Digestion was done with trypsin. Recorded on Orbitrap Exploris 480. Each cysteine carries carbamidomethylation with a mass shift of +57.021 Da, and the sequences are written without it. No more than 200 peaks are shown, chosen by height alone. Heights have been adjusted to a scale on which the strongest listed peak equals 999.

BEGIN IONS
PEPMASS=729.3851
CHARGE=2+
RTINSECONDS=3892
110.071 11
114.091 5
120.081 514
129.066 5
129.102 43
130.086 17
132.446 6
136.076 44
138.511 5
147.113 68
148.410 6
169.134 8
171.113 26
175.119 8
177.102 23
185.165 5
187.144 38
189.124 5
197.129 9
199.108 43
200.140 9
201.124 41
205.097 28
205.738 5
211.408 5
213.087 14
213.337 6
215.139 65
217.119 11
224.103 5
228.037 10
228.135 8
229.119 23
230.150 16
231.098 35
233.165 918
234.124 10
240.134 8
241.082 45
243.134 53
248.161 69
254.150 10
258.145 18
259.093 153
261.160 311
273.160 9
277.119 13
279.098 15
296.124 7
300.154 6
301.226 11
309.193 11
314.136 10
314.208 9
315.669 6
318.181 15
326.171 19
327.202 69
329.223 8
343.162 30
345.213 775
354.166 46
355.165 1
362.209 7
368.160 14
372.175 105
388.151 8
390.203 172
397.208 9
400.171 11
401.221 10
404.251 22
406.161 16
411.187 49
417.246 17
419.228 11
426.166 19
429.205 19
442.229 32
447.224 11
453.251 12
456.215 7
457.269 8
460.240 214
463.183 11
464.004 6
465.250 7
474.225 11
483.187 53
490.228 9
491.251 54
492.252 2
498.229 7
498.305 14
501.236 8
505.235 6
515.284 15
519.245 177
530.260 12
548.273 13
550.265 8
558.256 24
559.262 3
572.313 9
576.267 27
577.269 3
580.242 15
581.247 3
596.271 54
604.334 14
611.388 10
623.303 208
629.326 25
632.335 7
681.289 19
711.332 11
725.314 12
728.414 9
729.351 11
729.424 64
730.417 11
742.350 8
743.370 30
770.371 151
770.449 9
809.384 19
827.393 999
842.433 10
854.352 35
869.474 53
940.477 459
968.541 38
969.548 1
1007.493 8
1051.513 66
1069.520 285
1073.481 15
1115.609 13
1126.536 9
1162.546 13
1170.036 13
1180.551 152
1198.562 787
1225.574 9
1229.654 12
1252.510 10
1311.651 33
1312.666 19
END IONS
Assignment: DLNFVEEIHTLK
Assignment confidence: 0.95
Modifications: none
Calculated monoisotopic mass: 1456.7562 Da
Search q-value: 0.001
Order not fixed by the main ion series: D1-L2, H9-L11
Peaks accounted for: imm(H) (110.071) | imm(F) (120.081) | y1-H2O (129.102) | y1-NH3 (130.086) | y1 (147.113) | a2 (201.124) | b2 (229.119) | b3 (343.162) | internal EEI-H2O (354.166) | y6-NH3(2+) (362.209) | internal EEI (372.175) | b4 (490.228) | y4 (498.305) | y5 (611.388) | y7 (869.474) | y8 (968.541) | y8 iso1 (969.548) | y9 (1115.609) | y10 (1229.654) | b11 (1311.651)
Probable second peptide in the scan: FIEEIGFYDPTK (2+), giving y2 (248.161) | b2 (261.160) | y3 (345.213) | b3 (390.203) | y4 (460.240) | b4 (519.245) | y5 (623.303) | y6 (770.371) | y7 (827.393) | y8 (940.477) | y9 (1069.520) | y10 (1198.562)